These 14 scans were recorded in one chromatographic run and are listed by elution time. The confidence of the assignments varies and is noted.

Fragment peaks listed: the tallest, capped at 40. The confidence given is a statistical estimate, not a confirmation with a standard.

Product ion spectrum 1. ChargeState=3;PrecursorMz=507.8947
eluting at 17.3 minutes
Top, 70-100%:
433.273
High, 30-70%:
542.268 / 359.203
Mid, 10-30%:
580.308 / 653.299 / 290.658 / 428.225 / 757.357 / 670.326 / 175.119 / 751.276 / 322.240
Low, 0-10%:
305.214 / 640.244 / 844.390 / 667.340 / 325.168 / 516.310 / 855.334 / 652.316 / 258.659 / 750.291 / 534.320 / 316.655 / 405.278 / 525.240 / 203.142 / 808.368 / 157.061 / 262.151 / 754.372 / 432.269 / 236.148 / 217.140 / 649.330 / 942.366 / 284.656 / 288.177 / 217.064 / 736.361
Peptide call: (+304.21)-QM(+15.99)SSQNS(+79.97)PSR
Estimated confidence: almost certain, 99%
Lower-ranked matches: none
Peak identities: [(433.273, "b1"), (542.268, "y5-98"), (359.203, "y3"), (580.308, "b2"), (428.225, "y4-98"), (757.357, "y7-98"), (670.326, "y6-98"), (175.119, "y1"), (751.276, "y6-17"), (305.214, "tag ion"), (640.244, "y5"), (844.390, "y8-98"), (667.340, "b3"), (516.310, "b2-64"), (855.334, "y7"), (750.291, "y6-18"), (405.278, "a1"), (262.151, "y2"), (754.372, "b4"), (649.330, "b3-18"), (942.366, "y8"), (736.361, "b4-18")]

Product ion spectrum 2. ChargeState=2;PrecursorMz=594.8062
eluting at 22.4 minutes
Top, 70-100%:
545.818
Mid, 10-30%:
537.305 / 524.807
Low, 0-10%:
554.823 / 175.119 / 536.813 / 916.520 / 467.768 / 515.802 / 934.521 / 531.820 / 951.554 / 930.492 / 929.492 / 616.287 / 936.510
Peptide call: (+304.21)-RS(+79.97)GSLER
Estimated confidence: less likely, 35%
Lower-ranked matches: (+304.21)-RSGS(+79.97)LER, less likely, 25%; something else, about even, 40%
Same sequence; the site is what is uncertain.
Peak identities for the leading candidate: [(545.818, "precursor-98(2+)"), (175.119, "y1"), (916.520, "b6-98")]

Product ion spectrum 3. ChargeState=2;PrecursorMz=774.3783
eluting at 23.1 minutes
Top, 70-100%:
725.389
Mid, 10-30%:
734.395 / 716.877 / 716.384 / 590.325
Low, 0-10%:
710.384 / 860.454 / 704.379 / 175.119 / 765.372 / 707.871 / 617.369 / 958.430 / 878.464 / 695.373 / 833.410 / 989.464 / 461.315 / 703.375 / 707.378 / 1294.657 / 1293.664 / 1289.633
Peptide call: (+304.21)-RSS(+79.97)QDSLNTR
Estimated confidence: about even, 45%
Lower-ranked matches: (+304.21)-RS(+79.97)SQDSLNTR, about even, 40%
Same sequence; the site is what is uncertain.
Peak identities for the leading candidate: [(725.389, "precursor-98(2+)"), (590.325, "y5"), (860.454, "b5-98"), (175.119, "y1"), (765.372, "precursor-18(2+)"), (617.369, "b3-98"), (958.430, "b5"), (833.410, "y7"), (989.464, "y9-98"), (461.315, "b1")]

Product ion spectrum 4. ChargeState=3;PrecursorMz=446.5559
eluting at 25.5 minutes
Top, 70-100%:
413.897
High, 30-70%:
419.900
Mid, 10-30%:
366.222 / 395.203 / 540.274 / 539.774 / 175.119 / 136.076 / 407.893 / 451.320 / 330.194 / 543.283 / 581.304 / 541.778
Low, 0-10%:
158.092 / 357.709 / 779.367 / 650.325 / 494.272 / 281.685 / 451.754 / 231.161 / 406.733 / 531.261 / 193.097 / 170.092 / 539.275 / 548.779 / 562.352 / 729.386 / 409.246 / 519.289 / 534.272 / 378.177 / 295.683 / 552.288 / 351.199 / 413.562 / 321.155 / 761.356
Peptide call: (+304.21)-RES(+79.97)SVGYR
Estimated confidence: almost certain, 99%
Lower-ranked matches: none
Peak identities: [(413.897, "precursor-98(3+)"), (395.203, "y3"), (175.119, "y1"), (136.076, "immonium Y"), (330.194, "b3-98(2+)"), (581.304, "y5"), (158.092, "y1-17"), (779.367, "y7-98"), (650.325, "y6-98"), (494.272, "y4"), (451.754, "b6-98(2+)"), (231.161, "b1(2+)"), (378.177, "y3-17"), (295.683, "b2(2+)"), (321.155, "y2-17")]

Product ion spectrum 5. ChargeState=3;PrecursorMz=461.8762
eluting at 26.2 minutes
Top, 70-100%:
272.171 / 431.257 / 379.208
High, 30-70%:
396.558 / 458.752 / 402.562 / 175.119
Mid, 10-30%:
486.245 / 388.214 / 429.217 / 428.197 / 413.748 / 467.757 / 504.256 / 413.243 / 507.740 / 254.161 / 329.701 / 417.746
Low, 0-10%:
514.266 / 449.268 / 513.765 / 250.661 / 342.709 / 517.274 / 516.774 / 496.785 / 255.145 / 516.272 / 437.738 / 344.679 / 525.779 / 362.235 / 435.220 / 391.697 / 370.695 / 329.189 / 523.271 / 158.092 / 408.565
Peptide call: (+304.21)-GS(+79.97)PRYS(+79.97)PR
Estimated confidence: almost certain, 99%
Lower-ranked matches: none
Peak identities: [(272.171, "y2"), (431.257, "b2-98"), (379.208, "y6-98(2+)"), (175.119, "y1"), (429.217, "precursor-98(3+)"), (428.197, "y6(2+)"), (504.256, "y4-98"), (507.740, "b6-98(2+)"), (254.161, "y2-18"), (342.709, "b4-98(2+)"), (255.145, "y2-17"), (362.235, "b1"), (391.697, "b4(2+)"), (158.092, "y1-17")]

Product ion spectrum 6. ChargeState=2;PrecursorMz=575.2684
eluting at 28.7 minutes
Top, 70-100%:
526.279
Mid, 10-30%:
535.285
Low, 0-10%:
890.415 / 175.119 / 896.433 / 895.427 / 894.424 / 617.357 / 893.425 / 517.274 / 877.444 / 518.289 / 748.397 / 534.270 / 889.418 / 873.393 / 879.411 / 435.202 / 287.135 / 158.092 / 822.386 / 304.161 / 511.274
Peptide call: (+304.21)-S(+79.97)GSVMER
Estimated confidence: about even, 55%
Lower-ranked matches: (+304.21)-SGS(+79.97)VMER, about even, 40%
Same sequence; the site is what is uncertain.
Peak identities for the leading candidate: [(526.279, "precursor-98(2+)"), (175.119, "y1"), (617.357, "b4-98"), (877.444, "b6-98"), (518.289, "b3-98"), (748.397, "b5-98"), (534.270, "y4"), (435.202, "y3"), (287.135, "y2-17"), (158.092, "y1-17"), (304.161, "y2")]

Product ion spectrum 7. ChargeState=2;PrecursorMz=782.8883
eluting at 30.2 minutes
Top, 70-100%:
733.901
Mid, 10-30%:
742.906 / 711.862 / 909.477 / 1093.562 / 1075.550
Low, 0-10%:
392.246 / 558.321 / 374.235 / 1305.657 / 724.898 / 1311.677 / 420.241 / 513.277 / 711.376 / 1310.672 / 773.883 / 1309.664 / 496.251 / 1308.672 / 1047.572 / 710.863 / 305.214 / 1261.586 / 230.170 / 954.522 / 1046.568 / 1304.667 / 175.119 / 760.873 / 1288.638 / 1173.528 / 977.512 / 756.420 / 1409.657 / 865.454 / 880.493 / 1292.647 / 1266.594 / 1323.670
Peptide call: (+304.21)-SPS(+79.97)PTPTPGPSR
Estimated confidence: more likely than not, 75%
Lower-ranked matches: (+304.21)-S(+79.97)PSPTPTPGPSR, less likely, 15%
Same sequence; the site is what is uncertain.
Peak identities for the leading candidate: [(733.901, "precursor-98(2+)"), (909.477, "y9"), (1075.550, "y11-98"), (392.246, "b1"), (558.321, "b3-98"), (513.277, "y5"), (711.376, "y7"), (773.883, "precursor-18(2+)"), (496.251, "y5-17"), (305.214, "tag ion"), (954.522, "b7-98"), (175.119, "y1"), (1173.528, "y11"), (756.420, "b5-98")]

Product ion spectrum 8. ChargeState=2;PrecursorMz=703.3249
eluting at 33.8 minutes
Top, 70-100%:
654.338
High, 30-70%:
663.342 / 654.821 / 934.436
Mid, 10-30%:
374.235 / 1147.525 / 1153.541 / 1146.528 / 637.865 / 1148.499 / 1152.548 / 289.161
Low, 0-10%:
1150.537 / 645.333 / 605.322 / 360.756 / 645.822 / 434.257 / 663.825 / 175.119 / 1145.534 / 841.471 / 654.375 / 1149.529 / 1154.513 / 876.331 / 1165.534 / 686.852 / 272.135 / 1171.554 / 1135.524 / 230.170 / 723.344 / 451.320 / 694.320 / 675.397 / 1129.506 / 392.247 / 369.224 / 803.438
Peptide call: (+304.21)-S(+79.97)PNAFSENR
Estimated confidence: almost certain, 99%
Lower-ranked matches: none
Peak identities: [(654.338, "precursor-98(2+)"), (934.436, "y8"), (289.161, "y2"), (175.119, "y1"), (272.135, "y2-17"), (723.344, "y6"), (694.320, "precursor-18(2+)"), (803.438, "b5-98")]

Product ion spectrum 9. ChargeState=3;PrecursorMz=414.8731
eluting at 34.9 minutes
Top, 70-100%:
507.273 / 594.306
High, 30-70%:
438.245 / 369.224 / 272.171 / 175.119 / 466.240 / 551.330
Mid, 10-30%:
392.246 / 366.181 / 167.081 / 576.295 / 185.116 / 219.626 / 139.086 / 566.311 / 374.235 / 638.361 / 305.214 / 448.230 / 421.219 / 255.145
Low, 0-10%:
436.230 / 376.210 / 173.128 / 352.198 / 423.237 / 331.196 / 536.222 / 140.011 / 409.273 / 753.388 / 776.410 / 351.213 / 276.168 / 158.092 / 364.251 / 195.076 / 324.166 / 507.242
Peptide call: (+304.21)-SDSLS(+79.97)PPR
Estimated confidence: almost certain, 99%
Lower-ranked matches: none
Peak identities: [(507.273, "b2"), (594.306, "b3"), (438.245, "y4-98"), (369.224, "y3"), (272.171, "y2"), (175.119, "y1"), (551.330, "y5-98"), (392.246, "b1"), (576.295, "b3-18"), (185.116, "y3(2+)"), (219.626, "y4-98(2+)"), (566.311, "a3"), (638.361, "y6-98"), (305.214, "tag ion"), (255.145, "y2-17"), (352.198, "y3-17"), (536.222, "y4"), (753.388, "y7-98"), (776.410, "b5-98"), (351.213, "y3-18"), (276.168, "y5-98(2+)"), (158.092, "y1-17"), (364.251, "a1")]

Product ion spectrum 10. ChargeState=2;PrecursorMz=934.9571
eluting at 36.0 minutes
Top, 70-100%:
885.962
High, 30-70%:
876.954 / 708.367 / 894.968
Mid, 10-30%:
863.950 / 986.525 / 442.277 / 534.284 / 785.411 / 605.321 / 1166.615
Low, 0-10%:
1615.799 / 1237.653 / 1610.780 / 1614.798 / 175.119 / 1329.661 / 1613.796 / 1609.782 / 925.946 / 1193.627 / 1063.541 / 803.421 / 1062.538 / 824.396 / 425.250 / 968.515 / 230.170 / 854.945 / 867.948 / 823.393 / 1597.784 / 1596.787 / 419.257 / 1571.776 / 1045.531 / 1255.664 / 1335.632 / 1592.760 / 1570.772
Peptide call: (+304.21)-NDAPT(+79.97)PGTSTTPGLR
Estimated confidence: about even, 50%
Lower-ranked matches: (+304.21)-NDAPTPGTSTT(+79.97)PGLR, less likely, 25%; (+304.21)-NDAPTPGTS(+79.97)TTPGLR, less likely, 10%; something else, less likely, 15%
Same sequence; the site is what is uncertain.
Peak identities for the leading candidate: [(885.962, "precursor-98(2+)"), (986.525, "y10"), (442.277, "y4"), (534.284, "b2"), (785.411, "b5-98"), (605.321, "b3"), (1166.615, "y12-98"), (1237.653, "y13-98"), (175.119, "y1"), (1329.661, "b11-98"), (925.946, "precursor-18(2+)"), (425.250, "y4-17"), (968.515, "y10-18"), (419.257, "b1"), (1335.632, "y13")]

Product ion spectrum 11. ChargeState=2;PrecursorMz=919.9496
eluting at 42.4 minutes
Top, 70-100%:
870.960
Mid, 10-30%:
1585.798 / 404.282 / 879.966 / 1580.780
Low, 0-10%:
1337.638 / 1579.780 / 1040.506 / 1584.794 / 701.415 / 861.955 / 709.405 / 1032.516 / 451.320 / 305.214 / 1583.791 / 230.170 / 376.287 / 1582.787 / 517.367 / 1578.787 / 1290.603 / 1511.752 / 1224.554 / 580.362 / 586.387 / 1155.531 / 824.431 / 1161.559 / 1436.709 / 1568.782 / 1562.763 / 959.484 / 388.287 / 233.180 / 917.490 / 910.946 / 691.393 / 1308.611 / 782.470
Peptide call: (+304.21)-VLS(+79.97)DSEDEEK(+304.21)
Estimated confidence: almost certain, 99%
Lower-ranked matches: none
Peak identities: [(870.960, "precursor-98(2+)"), (404.282, "b1"), (1337.638, "y9-98"), (1040.506, "y6"), (701.415, "b4-98"), (709.405, "y3"), (1032.516, "b7-98"), (451.320, "y1"), (305.214, "tag ion"), (376.287, "a1"), (517.367, "b2"), (1290.603, "b9-98"), (1224.554, "y8-98"), (580.362, "y2"), (586.387, "b3-98"), (1155.531, "y7"), (824.431, "y4"), (1161.559, "b8-98"), (917.490, "b6-98"), (910.946, "precursor-18(2+)"), (691.393, "y3-18")]

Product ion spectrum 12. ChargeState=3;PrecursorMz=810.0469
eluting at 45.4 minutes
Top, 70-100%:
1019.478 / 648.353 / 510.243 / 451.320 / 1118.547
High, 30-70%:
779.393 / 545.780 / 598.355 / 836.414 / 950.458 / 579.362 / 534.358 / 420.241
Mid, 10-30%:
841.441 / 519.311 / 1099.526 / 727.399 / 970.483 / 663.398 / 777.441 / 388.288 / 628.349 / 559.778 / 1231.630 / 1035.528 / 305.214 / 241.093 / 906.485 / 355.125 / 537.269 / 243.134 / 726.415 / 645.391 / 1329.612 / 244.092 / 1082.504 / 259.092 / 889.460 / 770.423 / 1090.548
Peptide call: (+304.21)-DVEMGNS(+79.97)VIEENEM(+15.99)K(+304.21)
Estimated confidence: almost certain, 99%
Lower-ranked matches: none
Peak identities: [(1019.478, "b7-98"), (648.353, "b3"), (451.320, "y1"), (1118.547, "b8-98"), (779.393, "b4"), (598.355, "y2"), (836.414, "b5"), (950.458, "b6"), (534.358, "y2-64"), (420.241, "b1"), (841.441, "y4"), (519.311, "b2"), (1099.526, "y6"), (727.399, "y3"), (970.483, "y5"), (663.398, "y3-64"), (777.441, "y4-64"), (1231.630, "b9-98"), (1035.528, "y6-64"), (305.214, "tag ion"), (906.485, "y5-64"), (243.134, "internal IE"), (1329.612, "b9"), (244.092, "internal EN"), (1082.504, "y6-17"), (259.092, "internal EE")]

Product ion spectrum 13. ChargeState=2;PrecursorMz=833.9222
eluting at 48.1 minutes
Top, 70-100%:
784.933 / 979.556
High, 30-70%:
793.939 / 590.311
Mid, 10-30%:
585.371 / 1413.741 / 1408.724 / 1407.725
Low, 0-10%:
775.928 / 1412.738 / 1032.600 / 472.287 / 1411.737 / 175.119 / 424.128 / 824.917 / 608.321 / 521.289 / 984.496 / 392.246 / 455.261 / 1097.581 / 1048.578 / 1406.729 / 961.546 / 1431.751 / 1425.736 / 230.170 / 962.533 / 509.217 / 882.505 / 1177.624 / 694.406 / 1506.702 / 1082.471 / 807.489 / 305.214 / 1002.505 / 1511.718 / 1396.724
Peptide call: (+304.21)-SES(+79.97)PPAELPSLR
Estimated confidence: almost certain, 99%
Lower-ranked matches: none
Peak identities: [(784.933, "precursor-98(2+)"), (979.556, "y9"), (590.311, "b3-98"), (585.371, "y5"), (472.287, "y4"), (175.119, "y1"), (824.917, "precursor-18(2+)"), (521.289, "b2"), (984.496, "b7-98"), (392.246, "b1"), (455.261, "y4-17"), (1097.581, "b8-98"), (1048.578, "y10-98"), (961.546, "y9-18"), (962.533, "y9-17"), (882.505, "y8"), (1177.624, "y11-98"), (1082.471, "b7"), (305.214, "tag ion")]

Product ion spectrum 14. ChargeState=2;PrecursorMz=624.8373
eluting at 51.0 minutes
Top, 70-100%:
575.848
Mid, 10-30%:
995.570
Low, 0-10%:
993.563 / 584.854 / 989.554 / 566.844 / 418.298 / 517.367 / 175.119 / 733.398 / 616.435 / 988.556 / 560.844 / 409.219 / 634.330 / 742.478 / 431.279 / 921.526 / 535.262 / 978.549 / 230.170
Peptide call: (+304.21)-LVVGS(+79.97)FSR
Estimated confidence: highly likely, 95%
Lower-ranked matches: none
Peak identities: [(575.848, "precursor-98(2+)"), (418.298, "b1"), (517.367, "b2"), (175.119, "y1"), (733.398, "y7-98"), (616.435, "b3"), (409.219, "y3"), (634.330, "y6-98"), (742.478, "b5-98"), (535.262, "y5-98")]

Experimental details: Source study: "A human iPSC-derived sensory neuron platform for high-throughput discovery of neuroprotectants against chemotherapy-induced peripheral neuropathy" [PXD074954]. This one is from Homo sapiens. Sample details: run type: fraction series; extract: Fe-NTA phosphopeptide enrichment; fraction: 19. Proteolytic enzyme: trypsin. The instrument was Orbitrap Ascend, and the fragmentation method was HCD.